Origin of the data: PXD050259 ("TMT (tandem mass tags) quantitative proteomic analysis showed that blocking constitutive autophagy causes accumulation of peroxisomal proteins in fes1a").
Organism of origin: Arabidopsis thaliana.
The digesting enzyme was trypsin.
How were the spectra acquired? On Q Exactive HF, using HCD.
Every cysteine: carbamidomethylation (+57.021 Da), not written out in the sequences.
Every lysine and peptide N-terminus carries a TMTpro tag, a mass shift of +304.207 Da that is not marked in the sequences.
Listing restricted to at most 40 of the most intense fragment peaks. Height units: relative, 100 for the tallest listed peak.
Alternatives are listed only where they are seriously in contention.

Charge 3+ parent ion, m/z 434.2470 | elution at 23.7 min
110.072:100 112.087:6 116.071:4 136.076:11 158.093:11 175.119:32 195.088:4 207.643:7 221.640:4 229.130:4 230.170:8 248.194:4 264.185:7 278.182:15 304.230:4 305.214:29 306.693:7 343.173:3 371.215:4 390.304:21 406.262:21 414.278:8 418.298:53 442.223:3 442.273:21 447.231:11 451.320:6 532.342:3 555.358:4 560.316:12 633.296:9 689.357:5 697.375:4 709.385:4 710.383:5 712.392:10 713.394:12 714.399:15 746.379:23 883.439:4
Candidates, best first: {"LHGELSNAR": "near certain, 99%"}
PTMs: only the fixed ones; Precursor mass error: -2.2 ppm; Matched intensity: 68%; Neutral mass: 1299.719 Da; Order not shown by the fragments: S6-A8
Peak assignments: imm H = 110.072 | imm R-NH3 = 112.087 | y1-NH3 = 158.093 | y1 = 175.119 | int. HG = 195.088 | y2-NH3 = 229.130 | b2++ = 278.182 | whole tag = 305.214 | b3++ = 306.693 | y3-NH3 = 343.173 | b4++ = 371.215 | a1 = 390.304 | b1 = 418.298 | y8++ = 442.223 | y4 = 447.231 | b2 = 555.358 | y5 = 560.316 | y6 = 689.357 | y7 = 746.379 | y8 = 883.439